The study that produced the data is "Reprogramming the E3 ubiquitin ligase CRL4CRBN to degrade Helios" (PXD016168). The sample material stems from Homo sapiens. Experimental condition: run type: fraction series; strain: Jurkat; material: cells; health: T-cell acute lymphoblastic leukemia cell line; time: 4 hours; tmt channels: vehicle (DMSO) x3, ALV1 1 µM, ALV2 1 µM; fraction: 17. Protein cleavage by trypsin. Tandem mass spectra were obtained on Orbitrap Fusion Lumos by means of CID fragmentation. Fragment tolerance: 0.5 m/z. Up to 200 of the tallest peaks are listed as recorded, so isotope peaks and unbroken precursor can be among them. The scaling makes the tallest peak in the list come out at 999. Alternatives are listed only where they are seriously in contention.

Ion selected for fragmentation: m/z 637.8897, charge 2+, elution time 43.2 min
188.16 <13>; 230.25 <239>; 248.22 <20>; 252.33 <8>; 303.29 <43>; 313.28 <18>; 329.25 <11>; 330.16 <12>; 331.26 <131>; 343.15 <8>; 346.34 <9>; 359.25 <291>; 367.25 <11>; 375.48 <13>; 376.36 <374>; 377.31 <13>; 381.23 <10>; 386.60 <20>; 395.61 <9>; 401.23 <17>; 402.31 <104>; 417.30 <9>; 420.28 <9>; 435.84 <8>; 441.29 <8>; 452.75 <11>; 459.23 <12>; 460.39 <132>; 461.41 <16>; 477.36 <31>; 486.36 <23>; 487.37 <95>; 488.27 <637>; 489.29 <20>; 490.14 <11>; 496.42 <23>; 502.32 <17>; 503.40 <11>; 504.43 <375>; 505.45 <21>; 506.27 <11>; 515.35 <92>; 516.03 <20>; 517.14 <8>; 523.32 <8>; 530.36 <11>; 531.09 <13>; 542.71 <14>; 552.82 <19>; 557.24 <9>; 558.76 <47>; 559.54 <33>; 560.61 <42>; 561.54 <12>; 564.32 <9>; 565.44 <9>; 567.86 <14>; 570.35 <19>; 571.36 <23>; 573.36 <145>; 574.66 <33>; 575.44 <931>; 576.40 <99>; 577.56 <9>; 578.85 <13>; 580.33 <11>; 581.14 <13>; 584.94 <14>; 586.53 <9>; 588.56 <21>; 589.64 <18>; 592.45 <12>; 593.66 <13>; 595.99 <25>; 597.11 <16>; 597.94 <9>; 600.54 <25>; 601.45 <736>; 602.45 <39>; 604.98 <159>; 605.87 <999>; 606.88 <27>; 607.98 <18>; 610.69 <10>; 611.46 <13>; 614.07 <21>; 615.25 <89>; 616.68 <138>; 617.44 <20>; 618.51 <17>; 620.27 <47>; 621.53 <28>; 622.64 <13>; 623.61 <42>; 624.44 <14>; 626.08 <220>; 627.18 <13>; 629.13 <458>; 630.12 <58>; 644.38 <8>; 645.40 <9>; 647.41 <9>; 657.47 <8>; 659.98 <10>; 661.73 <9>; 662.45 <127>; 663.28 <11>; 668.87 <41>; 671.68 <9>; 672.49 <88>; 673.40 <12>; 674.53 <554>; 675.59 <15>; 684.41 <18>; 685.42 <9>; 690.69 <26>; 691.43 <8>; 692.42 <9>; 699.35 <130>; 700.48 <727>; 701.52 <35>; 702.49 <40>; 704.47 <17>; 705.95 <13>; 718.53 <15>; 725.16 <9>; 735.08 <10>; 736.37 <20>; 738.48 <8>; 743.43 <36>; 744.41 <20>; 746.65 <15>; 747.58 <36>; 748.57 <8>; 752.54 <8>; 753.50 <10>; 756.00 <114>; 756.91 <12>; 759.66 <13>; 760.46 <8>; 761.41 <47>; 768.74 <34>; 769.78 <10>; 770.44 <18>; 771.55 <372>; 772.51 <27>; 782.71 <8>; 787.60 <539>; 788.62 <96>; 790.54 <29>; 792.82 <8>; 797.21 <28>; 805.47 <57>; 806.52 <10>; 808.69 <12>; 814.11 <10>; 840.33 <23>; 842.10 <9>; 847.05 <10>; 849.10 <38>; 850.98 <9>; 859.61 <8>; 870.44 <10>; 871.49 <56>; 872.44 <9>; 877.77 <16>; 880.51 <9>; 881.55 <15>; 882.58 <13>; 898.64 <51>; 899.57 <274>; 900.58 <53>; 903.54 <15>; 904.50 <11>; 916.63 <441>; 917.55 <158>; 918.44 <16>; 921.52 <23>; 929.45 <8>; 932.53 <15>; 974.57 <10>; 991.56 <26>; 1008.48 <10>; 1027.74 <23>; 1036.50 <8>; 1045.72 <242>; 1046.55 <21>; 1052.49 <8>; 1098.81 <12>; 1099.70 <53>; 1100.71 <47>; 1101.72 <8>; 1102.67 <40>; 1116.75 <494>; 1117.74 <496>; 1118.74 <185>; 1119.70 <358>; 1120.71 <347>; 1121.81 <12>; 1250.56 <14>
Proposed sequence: [TMT6plex]-EELVAQK[TMT6plex] 0.99
Modified residues: a TMT 6/10/11-plex tag on the N-terminus and a TMT 6/10/11-plex tag on K7
Elemental formula: C51[13C]8H101N11[15N]2O17
Explained intensity: 52%
Protein's organism: Homo sapiens
Measured neutral mass: 1273.765 Da
Assignments: 331.26: a1, 359.25: b1, 376.36: y1, 377.31: y1 isotope, 460.39: a2, 486.36: y2-H2O, 487.37: y2-NH3, 488.27: b2, 489.29: b2 isotope, 504.43: y2, 505.45: y2 isotope, 573.36: a3, 575.44: y3, 576.40: y3 isotope, 601.45: b3, 602.45: b3 isotope, 629.13: precursor-H2O++, 672.49: a4, 674.53: y4, 675.59: y4 isotope, 700.48: b4, 701.52: b4 isotope, 771.55: b5, 772.51: b5 isotope, 787.60: y5, 788.62: y5 isotope, 898.64: y6-H2O, 899.57: b6, 900.58: b6 isotope, 916.63: y6, 917.55: y6 isotope